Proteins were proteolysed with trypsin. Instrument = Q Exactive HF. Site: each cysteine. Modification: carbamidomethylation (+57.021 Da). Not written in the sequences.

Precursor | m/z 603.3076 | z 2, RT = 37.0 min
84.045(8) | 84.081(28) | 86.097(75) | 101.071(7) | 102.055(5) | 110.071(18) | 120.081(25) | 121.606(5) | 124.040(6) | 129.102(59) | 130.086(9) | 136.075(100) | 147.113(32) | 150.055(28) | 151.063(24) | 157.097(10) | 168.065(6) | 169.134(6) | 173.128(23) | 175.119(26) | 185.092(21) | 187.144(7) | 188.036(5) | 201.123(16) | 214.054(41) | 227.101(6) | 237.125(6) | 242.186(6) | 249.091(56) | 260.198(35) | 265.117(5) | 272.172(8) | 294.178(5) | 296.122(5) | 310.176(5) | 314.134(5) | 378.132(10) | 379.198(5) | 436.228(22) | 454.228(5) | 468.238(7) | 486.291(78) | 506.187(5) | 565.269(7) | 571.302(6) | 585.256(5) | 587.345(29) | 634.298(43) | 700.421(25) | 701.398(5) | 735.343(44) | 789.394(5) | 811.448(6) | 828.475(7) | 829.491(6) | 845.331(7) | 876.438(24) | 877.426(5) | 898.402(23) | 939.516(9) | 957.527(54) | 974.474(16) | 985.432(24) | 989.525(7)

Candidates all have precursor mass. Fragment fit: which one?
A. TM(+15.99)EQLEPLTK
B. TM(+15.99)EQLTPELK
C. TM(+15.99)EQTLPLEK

B
Matched b and y fragment ions: 9 for A, 11 for B and 8 for C.

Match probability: 0.99
Marked peaks:
mz,ion
84.045,imm(E-H2O)
84.081,imm(K-NH3)
86.097,imm(L/I)
101.071,imm(Q)
102.055,imm(E)
129.102,y1-H2O
130.086,y1-NH3
147.113,y1
185.092,b2-CH4SO
242.186,y2-H2O
249.091,b2
260.198,y2
294.178,y5++
314.134,b3-CH4SO
378.132,b3
486.291,y4
506.187,b4
587.345,y5
700.421,y6
811.448,y7-NH3
828.475,y7
939.516,y8-H2O
957.527,y8